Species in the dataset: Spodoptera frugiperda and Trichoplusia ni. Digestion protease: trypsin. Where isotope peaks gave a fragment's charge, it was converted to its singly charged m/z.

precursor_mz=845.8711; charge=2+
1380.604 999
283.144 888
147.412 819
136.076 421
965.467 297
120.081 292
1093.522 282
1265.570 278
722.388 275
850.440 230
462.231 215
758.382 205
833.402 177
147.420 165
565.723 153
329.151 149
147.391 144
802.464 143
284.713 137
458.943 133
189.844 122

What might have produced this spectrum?
FYDGDQDQLFSEAR
How sure: firm

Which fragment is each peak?
120.081 is imm F | 136.076 is imm Y | 283.144 is a2 | 462.231 is y4 | 722.388 is y6 | 833.402 is y7-17 | 850.440 is y7 | 965.467 is y8 | 1093.522 is y9 | 1265.570 is y11 | 1380.604 is y12

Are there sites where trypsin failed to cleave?
It has none.

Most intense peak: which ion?
m/z 1380.604 represents y12, namely the last 12 residues (DGDQDQLFSEAR), charge 1+.

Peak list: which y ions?
y4, y6, y7, y8, y9, y11 and y12.